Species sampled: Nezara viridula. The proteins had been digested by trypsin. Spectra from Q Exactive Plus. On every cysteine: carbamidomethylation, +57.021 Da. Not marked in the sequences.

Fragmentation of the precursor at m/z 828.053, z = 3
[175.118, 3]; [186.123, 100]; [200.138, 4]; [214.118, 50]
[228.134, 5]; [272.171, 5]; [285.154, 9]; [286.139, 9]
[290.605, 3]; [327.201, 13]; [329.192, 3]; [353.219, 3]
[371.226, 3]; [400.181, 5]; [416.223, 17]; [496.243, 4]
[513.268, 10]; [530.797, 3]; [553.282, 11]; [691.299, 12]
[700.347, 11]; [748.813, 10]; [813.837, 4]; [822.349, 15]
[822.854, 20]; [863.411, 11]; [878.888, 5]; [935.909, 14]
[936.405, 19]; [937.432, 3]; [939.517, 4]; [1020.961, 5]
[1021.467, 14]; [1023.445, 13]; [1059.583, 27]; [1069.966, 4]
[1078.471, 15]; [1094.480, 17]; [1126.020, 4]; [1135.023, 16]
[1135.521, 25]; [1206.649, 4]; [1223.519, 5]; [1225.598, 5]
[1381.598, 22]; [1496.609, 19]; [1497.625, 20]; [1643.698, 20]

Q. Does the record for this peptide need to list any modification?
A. None to report.

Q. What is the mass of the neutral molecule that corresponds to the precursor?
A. 2481.137 Da, calculated as (m/z − 1.00728) × 3.

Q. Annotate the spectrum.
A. {"175.118": "y1 +R", "272.171": "y2 +P", "329.192": "y3 +G", "416.223": "y4 +S", "553.282": "y5 +H", "700.347": "y6 +F", "863.411": "y7 +Y", "1023.445": "y8 +C", "1094.480": "y9 +A", "1223.519": "y10 +E", "1381.598": "y12 +GT", "691.299": "y12++", "1496.609": "y13 +D", "748.813": "y13++", "1643.698": "y14 +F", "822.349": "y14++", "878.888": "y15++ +L", "935.909": "y16++ +N", "1020.961": "y18++ +GL", "1078.471": "y19++ +D", "1135.023": "y20++ +L", "214.118": "b2 +NV", "327.201": "b3 +L", "813.837": "y14-NH3++", "1069.966": "y19-NH3++", "1126.020": "y20-H2O++", "186.123": "a2", "200.138": "internal LN-CO", "228.134": "internal LN", "285.154": "internal GLN", "286.139": "internal LDG", "400.181": "internal DGLN", "822.854": "y14++ isotope", "936.405": "y16++ isotope", "1135.521": "y20++ isotope", "1497.625": "y13 isotope"}

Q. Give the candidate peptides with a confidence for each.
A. NVLDGLNLFDGTEACYFHSGPR
Assignment confidence: 99%